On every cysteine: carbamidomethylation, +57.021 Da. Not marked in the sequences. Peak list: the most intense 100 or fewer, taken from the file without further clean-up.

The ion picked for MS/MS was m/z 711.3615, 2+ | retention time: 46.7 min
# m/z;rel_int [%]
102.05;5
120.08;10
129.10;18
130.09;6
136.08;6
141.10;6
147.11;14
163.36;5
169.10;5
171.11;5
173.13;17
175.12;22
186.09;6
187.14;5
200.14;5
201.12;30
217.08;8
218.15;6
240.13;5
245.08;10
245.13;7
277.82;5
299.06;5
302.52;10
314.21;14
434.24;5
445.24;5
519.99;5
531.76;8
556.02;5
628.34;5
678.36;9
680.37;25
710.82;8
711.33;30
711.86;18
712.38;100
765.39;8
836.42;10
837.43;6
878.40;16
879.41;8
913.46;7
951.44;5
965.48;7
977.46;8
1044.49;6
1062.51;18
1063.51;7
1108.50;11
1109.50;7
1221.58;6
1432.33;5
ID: TVLMVADQM[Oxidation]LER
Reliability: fairly high
PTMs: oxidation on M9; Calculated mass: 1420.7054 Da; Mass error: +2.1 ppm; Explained intensity: 26%; Bond coverage: 5 of 11; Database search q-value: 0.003; Protein match: Casein kinase I (CAUS1442_LOCUS14641, A0A7R9ZSN3); Protein positions: 102-113; Taxon: Craspedostauros australis; Neutral mass: 1420.708 Da
Peaks accounted for: 175.12 -> y1, 878.40 -> y7, 977.46 -> y8, 1108.50 -> y9, 1221.58 -> y10, 201.12 -> b2, 314.21 -> b3, 445.24 -> b4, 628.34 -> y5-CH4SO, 913.46 -> y8-CH4SO, 173.13 -> a2, 102.05 -> immonium E, 879.41 -> y7 isotope

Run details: The sample was prepared from Craspedostauros australis. Experimental condition: material: frustule (cell wall) extract. Enzyme: trypsin. The peptides were measured on Q Exactive HF.